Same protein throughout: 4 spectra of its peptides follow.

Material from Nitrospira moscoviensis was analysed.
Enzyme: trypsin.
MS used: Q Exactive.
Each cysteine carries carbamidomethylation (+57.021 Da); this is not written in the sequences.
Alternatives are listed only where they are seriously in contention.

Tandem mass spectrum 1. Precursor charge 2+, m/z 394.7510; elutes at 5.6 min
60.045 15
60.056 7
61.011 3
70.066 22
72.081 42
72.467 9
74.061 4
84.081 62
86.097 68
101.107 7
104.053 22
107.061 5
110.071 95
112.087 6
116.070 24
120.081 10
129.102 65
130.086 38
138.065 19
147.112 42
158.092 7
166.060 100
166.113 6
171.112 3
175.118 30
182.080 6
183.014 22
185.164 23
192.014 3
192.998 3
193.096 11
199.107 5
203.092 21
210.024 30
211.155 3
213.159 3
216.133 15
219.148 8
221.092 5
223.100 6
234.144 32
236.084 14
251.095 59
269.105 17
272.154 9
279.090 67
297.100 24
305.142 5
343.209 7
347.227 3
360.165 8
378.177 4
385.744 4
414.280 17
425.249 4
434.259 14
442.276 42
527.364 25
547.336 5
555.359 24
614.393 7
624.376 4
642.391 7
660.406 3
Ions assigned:
147.112: y(1)
234.144: y(2)
347.227: y(3)
343.209: b(3)
442.276: b(4)
555.359: b(5)
642.391: b(6)
129.102: y(1)-H2O
130.086: y(1)-NH3
216.133: y(2)-H2O
425.249: b(4)-NH3
624.376: b(6)-H2O
414.280: a(4)
527.364: a(5)
614.393: a(6)
385.744: p-H2O²⁺
60.045: Imm-S
72.081: Imm-V
84.081: Imm-K-NH3
86.097: Imm-L/I
101.107: Imm-K
112.087: Imm-R-NH3
Assignment: RVSVLSK
How sure: 0.95
Other contenders: none

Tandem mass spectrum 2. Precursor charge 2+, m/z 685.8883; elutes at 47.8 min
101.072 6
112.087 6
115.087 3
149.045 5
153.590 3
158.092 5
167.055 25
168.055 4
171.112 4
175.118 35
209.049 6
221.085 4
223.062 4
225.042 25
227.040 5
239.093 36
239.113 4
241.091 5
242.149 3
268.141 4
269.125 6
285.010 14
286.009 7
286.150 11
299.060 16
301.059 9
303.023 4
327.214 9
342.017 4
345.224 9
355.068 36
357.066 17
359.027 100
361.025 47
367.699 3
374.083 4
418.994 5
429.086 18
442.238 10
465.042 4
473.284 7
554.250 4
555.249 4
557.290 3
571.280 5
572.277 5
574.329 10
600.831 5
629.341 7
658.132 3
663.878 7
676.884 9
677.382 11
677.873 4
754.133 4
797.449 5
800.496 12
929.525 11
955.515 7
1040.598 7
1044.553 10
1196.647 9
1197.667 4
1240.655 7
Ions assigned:
175.118: y(1)
473.284: y(4)
574.329: y(5)
800.496: y(7)
929.525: y(8)
1044.553: y(9)
600.831: y(10)²⁺
629.341: y(11)²⁺
171.112: b(2)
327.214: b(3)
442.238: b(4)
571.280: b(5)
797.449: b(7)
955.515: b(9)
1196.647: b(11)
158.092: y(1)-NH3
286.150: y(2)-NH3
557.290: y(5)-NH3
1240.655: y(11)-NH3
554.250: b(5)-NH3
676.884: p-H2O²⁺
677.382: p-NH3²⁺
101.072: Imm-Q
112.087: Imm-R-NH3
Assignment: IGRDELLTGLQR
How sure: 0.99
Other contenders: none

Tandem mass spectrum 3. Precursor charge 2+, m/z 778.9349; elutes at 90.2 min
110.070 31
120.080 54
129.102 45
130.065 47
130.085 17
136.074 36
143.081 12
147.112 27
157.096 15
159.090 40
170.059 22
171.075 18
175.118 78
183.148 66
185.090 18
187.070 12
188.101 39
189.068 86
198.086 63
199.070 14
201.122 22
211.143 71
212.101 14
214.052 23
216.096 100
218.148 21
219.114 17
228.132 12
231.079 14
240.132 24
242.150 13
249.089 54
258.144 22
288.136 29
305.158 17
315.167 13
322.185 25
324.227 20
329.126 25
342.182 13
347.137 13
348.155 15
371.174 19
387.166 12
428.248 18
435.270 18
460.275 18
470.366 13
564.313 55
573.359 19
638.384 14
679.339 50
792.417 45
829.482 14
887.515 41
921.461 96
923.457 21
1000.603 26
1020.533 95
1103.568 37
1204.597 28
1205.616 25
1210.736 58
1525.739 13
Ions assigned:
147.112: y(1)
218.148: y(2)
460.275: y(4)
573.359: y(5)
887.515: y(8)
1000.603: y(9)
1210.736: y(11)
216.096: b(2)
347.137: b(3)
129.102: y(1)-H2O
130.085: y(1)-NH3
201.122: y(2)-NH3
198.086: b(2)-H2O
199.070: b(2)-NH3
329.126: b(3)-H2O
188.101: a(2)
315.167: internal LSN
324.227: internal PIL
342.182: internal MPI
428.248: internal ILSN
638.384: internal PILSNI
Assignment: NTMPILSNILLEAK
How sure: 0.99
Other contenders: none
Another precursor seems to contribute: MGVTM(ox)VELDELFR [z=2] - y(1) 175.118, b(2) 189.068, b(3) 288.136, y(2) 322.185, y(3) 435.270, y(4) 564.313, y(5) 679.339, y(6) 792.417, y(7) 921.461, y(8) 1020.533

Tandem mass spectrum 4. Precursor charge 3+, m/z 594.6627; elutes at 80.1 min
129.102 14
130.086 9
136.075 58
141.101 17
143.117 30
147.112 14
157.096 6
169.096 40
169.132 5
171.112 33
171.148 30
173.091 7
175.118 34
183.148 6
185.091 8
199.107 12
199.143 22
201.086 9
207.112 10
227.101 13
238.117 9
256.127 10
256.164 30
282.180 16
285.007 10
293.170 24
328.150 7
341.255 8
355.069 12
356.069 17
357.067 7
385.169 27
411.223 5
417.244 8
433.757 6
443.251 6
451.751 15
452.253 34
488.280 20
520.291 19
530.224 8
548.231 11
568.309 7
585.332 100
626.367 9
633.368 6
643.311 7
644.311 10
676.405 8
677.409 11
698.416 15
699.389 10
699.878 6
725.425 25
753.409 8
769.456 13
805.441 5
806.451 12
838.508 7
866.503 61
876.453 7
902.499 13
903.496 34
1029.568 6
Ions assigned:
175.118: y(1)
417.244: y(3)
488.280: y(4)
585.332: y(5)
293.170: y(5)²⁺
698.416: y(6)
769.456: y(7)
866.503: y(8)
433.757: y(8)²⁺
1029.568: y(9)
199.143: b(2)
256.164: b(3)
753.409: b(8)
568.309: y(5)-NH3
171.148: a(2)
129.102: internal VG-CO
141.101: internal PA-CO
143.117: internal GL-CO
157.096: internal VG
169.096: internal PA
171.112: internal GL
173.091: internal AE-CO
185.091: internal PS
201.086: internal AE
238.117: internal PSA-H2O
256.127: internal PSA
282.180: internal PAL
385.169: internal PSAE
411.223: internal PAIE
548.231: internal PSAEY
136.075: Imm-Y
Assignment: VVGLPSAEYPALPAIER
How sure: 0.99
Other contenders: none

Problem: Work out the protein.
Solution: Beta sliding clamp (dnaN, A0A0K2G663).

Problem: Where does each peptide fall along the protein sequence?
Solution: IGRDELLTGLQR (5-16), NTMPILSNILLEAK (25-38), VVGLPSAEYPALPAIER (107-123), RVSVLSK (278-284).

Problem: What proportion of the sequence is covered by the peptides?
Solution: 13% of the sequence (50 out of 375 residues).